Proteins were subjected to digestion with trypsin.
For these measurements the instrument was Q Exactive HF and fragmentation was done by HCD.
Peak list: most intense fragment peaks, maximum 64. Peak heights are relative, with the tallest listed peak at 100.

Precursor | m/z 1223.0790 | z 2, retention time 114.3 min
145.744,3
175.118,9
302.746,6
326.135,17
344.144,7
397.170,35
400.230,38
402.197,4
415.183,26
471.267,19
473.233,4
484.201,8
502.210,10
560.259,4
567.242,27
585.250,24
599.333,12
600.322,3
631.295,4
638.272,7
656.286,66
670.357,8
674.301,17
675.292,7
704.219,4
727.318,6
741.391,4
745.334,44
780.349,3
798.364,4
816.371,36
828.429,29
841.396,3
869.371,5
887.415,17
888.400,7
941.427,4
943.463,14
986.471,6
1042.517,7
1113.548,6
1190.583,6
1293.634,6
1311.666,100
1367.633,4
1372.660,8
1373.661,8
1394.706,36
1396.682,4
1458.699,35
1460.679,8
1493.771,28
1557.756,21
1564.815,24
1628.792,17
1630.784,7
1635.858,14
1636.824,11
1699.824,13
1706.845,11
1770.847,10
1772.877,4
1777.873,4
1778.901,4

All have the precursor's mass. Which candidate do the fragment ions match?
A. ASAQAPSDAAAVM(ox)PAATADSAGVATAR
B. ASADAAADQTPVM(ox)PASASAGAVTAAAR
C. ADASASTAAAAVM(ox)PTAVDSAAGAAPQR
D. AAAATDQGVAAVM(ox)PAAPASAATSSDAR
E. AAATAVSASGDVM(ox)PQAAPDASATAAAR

C

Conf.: 99%
Assigned peaks:
* 175.118 = y1
* 400.230 = y3
* 471.267 = y4
* 599.333 = y6
* 670.357 = y7
* 675.292 = b8
* 741.391 = y8
* 828.429 = y9
* 888.400 = b11
* 943.463 = y10
* 1042.517 = y11
* 1113.548 = y12
* 1293.634 = y14-H2O
* 1311.666 = y14
* 1458.699 = y15
* 1493.771 = y16-CH4SO
* 1557.756 = y16
* 1628.792 = y17
* 1699.824 = y18
* 1770.847 = y19